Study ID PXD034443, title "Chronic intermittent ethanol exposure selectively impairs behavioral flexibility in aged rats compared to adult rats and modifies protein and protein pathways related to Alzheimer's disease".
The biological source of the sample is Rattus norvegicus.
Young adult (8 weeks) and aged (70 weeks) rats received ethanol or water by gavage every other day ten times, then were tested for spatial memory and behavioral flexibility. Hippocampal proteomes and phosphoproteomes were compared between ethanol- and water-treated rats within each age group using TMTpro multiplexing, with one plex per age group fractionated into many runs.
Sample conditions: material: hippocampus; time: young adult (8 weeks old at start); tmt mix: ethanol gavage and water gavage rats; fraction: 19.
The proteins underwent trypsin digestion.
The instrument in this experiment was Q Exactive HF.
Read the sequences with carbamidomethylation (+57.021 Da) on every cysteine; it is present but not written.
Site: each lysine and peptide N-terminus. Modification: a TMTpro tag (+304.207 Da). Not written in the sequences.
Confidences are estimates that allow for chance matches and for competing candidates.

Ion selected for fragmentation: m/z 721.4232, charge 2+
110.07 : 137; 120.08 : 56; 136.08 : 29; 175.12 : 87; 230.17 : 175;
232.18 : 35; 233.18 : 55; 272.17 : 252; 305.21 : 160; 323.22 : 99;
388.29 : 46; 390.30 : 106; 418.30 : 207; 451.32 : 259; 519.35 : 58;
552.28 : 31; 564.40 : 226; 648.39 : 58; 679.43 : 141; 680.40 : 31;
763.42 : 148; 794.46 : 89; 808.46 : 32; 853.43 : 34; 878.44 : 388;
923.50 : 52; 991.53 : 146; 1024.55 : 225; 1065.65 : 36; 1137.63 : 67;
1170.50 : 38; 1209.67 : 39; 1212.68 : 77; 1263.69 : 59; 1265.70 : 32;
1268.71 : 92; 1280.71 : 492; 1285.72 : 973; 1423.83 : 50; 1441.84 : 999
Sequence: LTEDDIK
Confidence in the match: 0.60
Other candidates: ITEDDIK, 0.40
These differ only by I and L, which have the same mass.
Neutral mass: 1440.832 Da
Fragment matches for the first candidate:
- cleaved tag, 305.21
- a1, 390.30
- b1, 418.30
- y1, 451.32
- b2, 519.35
- y2, 564.40
- b3, 648.39
- y3, 679.43
- b4, 763.42
- y4, 794.46
- b5, 878.44
- y5, 923.50
- b6, 991.53
- y6, 1024.55
- precursor, 1441.84